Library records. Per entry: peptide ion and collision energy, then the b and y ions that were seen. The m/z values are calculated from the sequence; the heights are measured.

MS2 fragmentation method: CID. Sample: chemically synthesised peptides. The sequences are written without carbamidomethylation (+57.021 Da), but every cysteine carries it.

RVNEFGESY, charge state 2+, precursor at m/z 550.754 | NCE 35
182.081 ... 28.39 <y1+>
250.135 ... 0.11 <b4++>
256.177 ... 1.94 <b2+>
269.113 ... 62.06 <y2+>
323.669 ... 0.05 <b5++>
352.180 ... 0.31 <b6++>
370.220 ... 4.48 <b3+>
398.156 ... 2.73 <y3+>
416.701 ... 3.29 <b7++>
455.177 ... 12.02 <y4+>
460.217 ... 27.49 <b8++>
499.262 ... 22.91 <b4+>
602.246 ... 20.52 <y5+>
646.331 ... 27.32 <b5+>
703.352 ... 8.01 <b6+>
731.288 ... 3.22 <y6+>
832.395 ... 100.00 <b7+>
845.331 ... 1.92 <y7+>
919.427 ... 63.96 <b8+>

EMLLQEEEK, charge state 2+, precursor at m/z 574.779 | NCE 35
261.090 ... 6.23 <b2+>
267.624 ... 0.03 <y4++>
276.155 ... 4.33 <y2+>
374.174 ... 5.71 <b3+>
388.195 ... 4.50 <y6++>
405.198 ... 8.26 <y3+>
444.737 ... 22.94 <y7++>
487.258 ... 4.38 <b4+>
510.258 ... 1.17 <y8++>
534.241 ... 62.99 <y4+>
615.317 ... 2.21 <b5+>
662.299 ... 100.00 <y5+>
744.360 ... 1.26 <b6+>
775.383 ... 44.95 <y6+>
873.402 ... 2.11 <b7+>
888.467 ... 21.96 <y7+>
1002.445 ... 1.93 <b8+>
1019.508 ... 0.17 <y8+>

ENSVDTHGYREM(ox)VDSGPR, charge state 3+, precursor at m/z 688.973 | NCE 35
244.093 ... 2.63 <b2+>
266.130 ... 1.48 <y5++>
272.172 ... 2.36 <y2+>
329.193 ... 2.53 <y3+>
331.125 ... 2.68 <b3+>
389.182 ... 4.12 <y7++>
392.167 ... 3.49 <b7++>
416.225 ... 100.00 <y4+>
430.193 ... 2.68 <b4+>
502.209 ... 1.35 <b9++>
531.252 ... 12.12 <y5+>
531.753 ... 12.12 <y9++>
545.220 ... 5.06 <b5+>
580.260 ... 12.37 <b10++>
613.285 ... 21.61 <y10++>
630.321 ... 9.80 <y6+>
641.796 ... 78.37 <y11++>
646.268 ... 37.79 <b6+>
710.325 ... 46.09 <y12++>
718.299 ... 2.02 <b12++>
760.849 ... 66.60 <y13++>
767.833 ... 4.60 <b13++>
777.356 ... 4.71 <y7+>
783.327 ... 6.72 <b7+>
818.363 ... 92.68 <y14++>
825.347 ... 33.62 <b14++>
840.348 ... 4.63 <b8+>
867.897 ... 24.15 <y15++>
868.863 ... 2.54 <b15++>
906.399 ... 8.86 <y8+>
911.413 ... 36.69 <y16++>
945.900 ... 2.46 <b17++>
968.434 ... 7.28 <y17++>
1003.412 ... 2.24 <b9+>
1062.500 ... 2.00 <y9+>
1159.513 ... 5.34 <b10+>
1282.584 ... 0.18 <y11+>
1288.555 ... 0.68 <b11+>
1435.591 ... 0.13 <b12+>

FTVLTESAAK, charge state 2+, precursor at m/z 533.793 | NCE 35
218.150 ... 1.93 <y2+>
249.123 ... 27.78 <b2+>
253.134 ... 0.01 <y5++>
289.187 ... 2.23 <y3+>
303.658 ... 0.59 <y6++>
348.192 ... 10.02 <b3+>
360.200 ... 0.31 <y7++>
376.219 ... 7.07 <y4+>
409.735 ... 7.14 <y8++>
460.258 ... 1.35 <y9++>
461.276 ... 19.41 <b4+>
505.262 ... 18.21 <y5+>
562.324 ... 5.03 <b5+>
606.309 ... 68.12 <y6+>
691.366 ... 2.52 <b6+>
719.393 ... 70.41 <y7+>
778.398 ... 1.05 <b7+>
818.462 ... 100.00 <y8+>
849.435 ... 1.48 <b8+>
919.509 ... 5.80 <y9+>
920.472 ... 4.22 <b9+>

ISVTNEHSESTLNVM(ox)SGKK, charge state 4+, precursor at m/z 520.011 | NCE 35
147.113 ... 0.38 <y1+>
189.437 ... 0.34 <y5+++>
201.123 ... 19.10 <b2+>
210.134 ... 0.18 <y4++>
222.460 ... 0.73 <y6+++>
260.474 ... 0.83 <y7+++>
275.208 ... 0.54 <y2+>
298.169 ... 0.99 <y8+++>
300.192 ... 3.00 <b3+>
331.851 ... 1.71 <y9+++>
332.229 ... 1.71 <y3+>
333.186 ... 1.44 <y6++>
360.862 ... 0.92 <y10+++>
390.208 ... 2.75 <y7++>
391.196 ... 2.90 <b7++>
401.239 ... 2.64 <b4+>
419.261 ... 4.47 <y4+>
434.712 ... 6.76 <b8++>
446.750 ... 4.48 <y8++>
478.573 ... 5.47 <y13+++>
497.273 ... 7.57 <y9++>
499.233 ... 13.82 <b9++>
540.790 ... 2.51 <y10++>
542.749 ... 2.45 <b10++>
559.602 ... 11.32 <y15+++>
566.297 ... 5.00 <y5+>
593.273 ... 62.35 <b11++>
593.284 ... 62.35 <y16+++>
605.311 ... 6.68 <y11++>
644.311 ... 7.23 <b18+++>
644.325 ... 7.23 <b6+>
648.827 ... 5.44 <y12++>
649.815 ... 42.36 <b12++>
655.318 ... 100.00 <y18+++>
665.365 ... 5.97 <y6+>
706.836 ... 4.58 <b13++>
717.356 ... 3.66 <y13++>
756.370 ... 0.84 <b14++>
779.408 ... 5.10 <y7+>
781.384 ... 2.28 <b7+>
781.878 ... 2.28 <y14++>
838.899 ... 4.95 <y15++>
868.416 ... 3.93 <b8+>
873.404 ... 0.96 <b16++>
889.423 ... 9.57 <y16++>
892.492 ... 2.01 <y8+>
901.915 ... 1.58 <b17++>
993.540 ... 0.10 <y9+>
1185.538 ... 0.15 <b11+>
1298.622 ... 0.52 <b12+>

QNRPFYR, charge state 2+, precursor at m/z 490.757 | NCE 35
175.119 ... 26.66 <y1+>
243.109 ... 2.55 <b2+>
291.655 ... 4.98 <y4++>
322.169 ... 5.06 <b5++>
338.182 ... 12.65 <y2+>
369.706 ... 10.60 <y5++>
399.210 ... 23.49 <b3+>
403.701 ... 8.17 <b6++>
426.727 ... 30.42 <y6++>
485.251 ... 8.84 <y3+>
496.263 ... 0.78 <b4+>
582.303 ... 100.00 <y4+>
643.331 ... 9.28 <b5+>
738.405 ... 2.37 <y5+>
806.394 ... 42.63 <b6+>
852.448 ... 5.99 <y6+>

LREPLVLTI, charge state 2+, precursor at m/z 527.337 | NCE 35
233.150 ... 23.44 <y2+>
248.648 ... 0.01 <b4++>
270.192 ... 1.53 <b2+>
305.190 ... 0.01 <b5++>
346.234 ... 12.99 <y3+>
354.724 ... 0.60 <b6++>
399.235 ... 1.97 <b3+>
445.302 ... 2.04 <y4+>
461.790 ... 100.00 <b8++>
470.795 ... 0.58 <y8++>
496.288 ... 1.51 <b4+>
558.386 ... 0.09 <y5+>
609.372 ... 6.03 <b5+>
655.439 ... 1.70 <y6+>
708.440 ... 36.18 <b6+>
784.482 ... 1.37 <y7+>
821.524 ... 47.95 <b7+>
922.572 ... 8.39 <b8+>
940.583 ... 0.29 <y8+>

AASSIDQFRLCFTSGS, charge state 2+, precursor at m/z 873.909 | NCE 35
250.103 ... 1.38 <y3+>
317.146 ... 1.62 <b4+>
351.151 ... 19.48 <y4+>
430.230 ... 8.69 <b5+>
464.221 ... 0.36 <y8++>
488.746 ... 1.00 <b9++>
498.219 ... 33.79 <y5+>
545.257 ... 9.19 <b6+>
545.288 ... 9.19 <b10++>
625.303 ... 5.62 <b11++>
658.250 ... 39.82 <y6+>
659.298 ... 10.25 <y11++>
673.315 ... 8.20 <b7+>
698.838 ... 18.63 <b12++>
759.356 ... 11.74 <y13++>
771.334 ... 41.04 <y7+>
792.877 ... 47.78 <b14++>
802.872 ... 32.50 <y14++>
820.384 ... 20.24 <b8+>
821.388 ... 58.40 <b15++>
838.391 ... 7.51 <y15++>
927.435 ... 60.94 <y8+>
976.485 ... 60.55 <b9+>
1074.504 ... 38.84 <y9+>
1089.569 ... 88.77 <b10+>
1202.562 ... 22.56 <y10+>
1249.599 ... 100.00 <b11+>
1317.589 ... 58.50 <y11+>
1396.668 ... 76.76 <b12+>
1430.673 ... 5.78 <y12+>
1497.715 ... 21.67 <b13+>
1517.705 ... 2.06 <y13+>
1584.748 ... 0.69 <b14+>
1604.737 ... 0.74 <y14+>

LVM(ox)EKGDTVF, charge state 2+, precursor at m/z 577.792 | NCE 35
166.086 ... 16.17 <y1+>
213.160 ... 11.21 <b2+>
265.155 ... 9.48 <y2+>
309.170 ... 0.34 <b5++>
360.195 ... 11.18 <b3+>
366.202 ... 4.46 <y3+>
395.194 ... 4.17 <b7++>
398.198 ... 2.00 <y7++>
445.718 ... 29.71 <b8++>
471.715 ... 23.06 <y8++>
481.229 ... 68.07 <y4+>
489.238 ... 6.70 <b4+>
495.252 ... 100.00 <b9++>
521.250 ... 11.77 <y9++>
538.251 ... 11.31 <y5+>
617.333 ... 8.64 <b5+>
666.346 ... 5.55 <y6+>
674.354 ... 1.25 <b6+>
789.381 ... 10.10 <b7+>
795.388 ... 18.93 <y7+>
890.429 ... 34.91 <b8+>
942.424 ... 65.43 <y8+>
989.497 ... 65.77 <b9+>
1041.492 ... 1.31 <y9+>

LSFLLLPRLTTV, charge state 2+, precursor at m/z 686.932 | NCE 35
201.123 ... 0.45 <b2+>
219.134 ... 2.25 <y2+>
320.182 ... 1.01 <y3+>
348.192 ... 13.79 <b3+>
400.255 ... 0.09 <y7++>
433.266 ... 12.95 <y4+>
461.276 ... 24.60 <b4+>
513.340 ... 2.01 <y9++>
527.345 ... 0.97 <b9++>
574.360 ... 51.51 <b5+>
577.868 ... 6.92 <b10++>
589.367 ... 5.45 <y5+>
628.392 ... 21.24 <b11++>
630.390 ... 3.52 <y11++>
686.420 ... 0.04 <y6+>
687.444 ... 0.14 <b6+>
784.497 ... 1.39 <b7+>
799.504 ... 100.00 <y7+>
912.588 ... 66.36 <y8+>
940.598 ... 2.45 <b8+>
1025.672 ... 20.07 <y9+>
1053.682 ... 5.29 <b9+>
1154.730 ... 9.47 <b10+>
1172.740 ... 4.12 <y10+>
1255.777 ... 0.66 <b11+>
1259.772 ... 0.96 <y11+>

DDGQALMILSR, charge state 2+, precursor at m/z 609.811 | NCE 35
175.119 ... 19.76 <y1+>
231.061 ... 8.53 <b2+>
262.151 ... 34.35 <y2+>
288.083 ... 48.29 <b3+>
310.183 ... 8.13 <y5++>
375.235 ... 47.51 <y3+>
402.244 ... 10.30 <y7++>
416.141 ... 32.20 <b4+>
466.273 ... 13.18 <y8++>
487.178 ... 36.52 <b5+>
488.319 ... 63.04 <y4+>
552.298 ... 100.00 <y10++>
619.360 ... 48.12 <y5+>
731.303 ... 26.15 <b7+>
732.444 ... 67.63 <y6+>
803.481 ... 55.62 <y7+>
844.387 ... 37.94 <b8+>
931.539 ... 19.89 <y8+>
957.471 ... 40.65 <b9+>
988.561 ... 10.45 <y9+>
1044.503 ... 21.17 <b10+>
1103.588 ... 1.95 <y10+>